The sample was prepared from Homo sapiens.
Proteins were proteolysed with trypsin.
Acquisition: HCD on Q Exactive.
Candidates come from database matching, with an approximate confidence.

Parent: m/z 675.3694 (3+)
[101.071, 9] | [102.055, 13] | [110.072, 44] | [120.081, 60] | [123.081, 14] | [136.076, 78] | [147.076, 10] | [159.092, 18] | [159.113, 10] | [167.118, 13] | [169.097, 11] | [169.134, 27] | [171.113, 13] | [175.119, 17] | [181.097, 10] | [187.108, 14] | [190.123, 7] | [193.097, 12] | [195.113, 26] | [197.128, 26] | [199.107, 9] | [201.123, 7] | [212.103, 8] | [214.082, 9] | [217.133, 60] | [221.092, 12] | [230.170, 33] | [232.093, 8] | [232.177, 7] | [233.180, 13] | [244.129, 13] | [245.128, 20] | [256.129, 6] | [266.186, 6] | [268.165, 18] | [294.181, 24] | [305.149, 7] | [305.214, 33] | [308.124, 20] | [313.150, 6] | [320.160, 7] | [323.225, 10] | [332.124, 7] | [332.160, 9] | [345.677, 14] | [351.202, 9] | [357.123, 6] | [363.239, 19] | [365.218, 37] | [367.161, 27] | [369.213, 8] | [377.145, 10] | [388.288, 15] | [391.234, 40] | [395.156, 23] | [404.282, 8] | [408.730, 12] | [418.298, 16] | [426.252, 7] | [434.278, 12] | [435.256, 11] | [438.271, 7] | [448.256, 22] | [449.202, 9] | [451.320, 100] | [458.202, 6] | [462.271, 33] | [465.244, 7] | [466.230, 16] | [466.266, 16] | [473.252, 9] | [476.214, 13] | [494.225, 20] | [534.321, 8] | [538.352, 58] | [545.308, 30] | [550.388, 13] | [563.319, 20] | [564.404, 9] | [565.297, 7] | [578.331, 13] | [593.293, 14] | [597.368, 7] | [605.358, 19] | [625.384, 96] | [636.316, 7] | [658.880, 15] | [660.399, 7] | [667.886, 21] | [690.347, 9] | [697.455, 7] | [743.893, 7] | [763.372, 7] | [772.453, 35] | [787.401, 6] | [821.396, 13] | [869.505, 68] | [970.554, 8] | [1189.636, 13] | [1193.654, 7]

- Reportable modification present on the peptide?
  Affirmative: a TMTpro tag on K17.

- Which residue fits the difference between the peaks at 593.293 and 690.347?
  Here the gap is 97.054, a match for proline (P) with its residue mass of 97.053.

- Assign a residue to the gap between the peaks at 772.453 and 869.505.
  The gap equals 97.052 and corresponds to proline (P), which has a residue mass of 97.053.

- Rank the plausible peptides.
  VSSGYVPPPVATPFSSK[+304.2071]
Match probability: 0.99

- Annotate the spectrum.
  y1 (451.320), y3 (625.384), Imm-Y (136.076), y5 (869.505), Imm-F (120.081), y2 (538.352), internal VPPP (391.234), internal PPVA (365.218), y4 (772.453), whole tag (305.214), internal PPPVA (462.271), internal VPP (294.181), internal SSGY (395.156), y10^2 (667.886), b5 (494.225), internal PPPVAT (563.319), internal SGY (308.124), internal PVA (268.165), a5 (466.230), internal PPVAT (466.266), y10-H2O^2 (658.880), b2 (187.108), b6 (593.293), b5-H2O (476.214), b2-H2O (169.097), y5^2 (435.256), a2 (159.113), internal SSG-H2O (214.082), internal PFS (332.160), b7 (690.347), y6 (970.554), internal SSG (232.093), internal PVAT (369.213), internal GYV (320.160), y5-H2O^2 (426.252), a6 (565.297), b8 (787.401), b3-H2O (256.129), b4-H2O (313.150)

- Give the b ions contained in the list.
  b2, b5, b6, b7 and b8.